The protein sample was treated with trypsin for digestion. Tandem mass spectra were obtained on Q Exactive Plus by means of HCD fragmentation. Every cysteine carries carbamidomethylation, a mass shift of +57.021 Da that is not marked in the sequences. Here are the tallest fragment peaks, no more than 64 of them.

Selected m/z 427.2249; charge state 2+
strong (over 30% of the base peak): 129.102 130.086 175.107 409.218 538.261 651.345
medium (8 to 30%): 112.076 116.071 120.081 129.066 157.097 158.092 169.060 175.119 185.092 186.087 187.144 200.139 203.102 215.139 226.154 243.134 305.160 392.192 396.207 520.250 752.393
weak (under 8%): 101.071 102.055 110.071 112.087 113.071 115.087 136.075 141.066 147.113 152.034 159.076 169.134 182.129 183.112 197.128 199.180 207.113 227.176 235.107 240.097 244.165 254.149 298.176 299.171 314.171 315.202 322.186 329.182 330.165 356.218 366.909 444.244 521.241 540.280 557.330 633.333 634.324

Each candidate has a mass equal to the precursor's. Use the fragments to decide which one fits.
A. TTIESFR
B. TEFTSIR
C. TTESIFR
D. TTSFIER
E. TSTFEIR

A, sequence TTIESFR.

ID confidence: good
Other contenders: TTLESFR	speculative
Interpreted peaks, taking the likeliest candidate:
- y1, 175.119
- y2, 322.186
- y3, 409.218
- y4, 538.261
- y5, 651.345
- y6, 752.393
- b2, 203.102
- y1-NH3, 158.092
- y2-NH3, 305.160
- y3-NH3, 392.192
- y4-H2O, 520.250
- y5-H2O, 633.333
- y5-NH3, 634.324
- b2-H2O, 185.092
- b3-H2O, 298.176
- a2, 175.107
- int TI-CO, 187.144
- int TI-H2O, 197.128
- int SF-CO, 207.113
- int TI, 215.139
- int SF, 235.107
- int IE, 243.134
- int IES, 330.165
- imm(E), 102.055
- imm(R-NH3), 112.087
- imm(F), 120.081